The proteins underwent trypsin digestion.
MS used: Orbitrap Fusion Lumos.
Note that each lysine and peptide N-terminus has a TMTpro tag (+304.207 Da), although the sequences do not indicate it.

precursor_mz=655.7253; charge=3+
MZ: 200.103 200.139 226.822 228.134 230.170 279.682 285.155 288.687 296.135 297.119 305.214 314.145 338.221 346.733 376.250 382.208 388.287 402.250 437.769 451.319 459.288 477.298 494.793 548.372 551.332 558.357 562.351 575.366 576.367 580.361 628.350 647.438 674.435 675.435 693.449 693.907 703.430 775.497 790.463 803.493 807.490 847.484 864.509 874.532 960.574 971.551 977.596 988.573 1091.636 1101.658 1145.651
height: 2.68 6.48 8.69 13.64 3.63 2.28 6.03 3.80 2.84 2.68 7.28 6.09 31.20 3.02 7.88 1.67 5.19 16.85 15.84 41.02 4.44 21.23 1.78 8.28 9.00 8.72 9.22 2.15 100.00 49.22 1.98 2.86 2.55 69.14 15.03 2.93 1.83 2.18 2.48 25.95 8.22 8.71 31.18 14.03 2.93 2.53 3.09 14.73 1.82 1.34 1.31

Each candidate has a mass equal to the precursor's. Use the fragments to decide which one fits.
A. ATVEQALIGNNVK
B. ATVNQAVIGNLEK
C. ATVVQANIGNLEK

Option: C; peptide: ATVVQANIGNLEK.

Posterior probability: 0.99
Identified fragments: b3 (576.367), b4 (675.435), y2 (580.361), y1 (451.319), y3-H2O++ (338.221), y5 (864.509), b5 (803.493), b2 (477.298), y3 (693.449), b7 (988.573), b6 (874.532), internal-VQ (228.134), y2-H2O (562.351), b3-H2O (558.357), y5-NH3 (847.484), a3 (548.372), y4 (807.490), b1 (376.250), cleaved tag (305.214), internal-VQ-CO (200.139), internal-QAN (314.145), internal-NIG (285.155), b2-H2O (459.288), y6 (977.596), y6-NH3 (960.574), a4 (647.438), internal-QA (200.103), b7-NH3 (971.551), y4-NH3 (790.463), a5 (775.497), y7 (1091.636), b8 (1101.658), y8-NH3 (1145.651)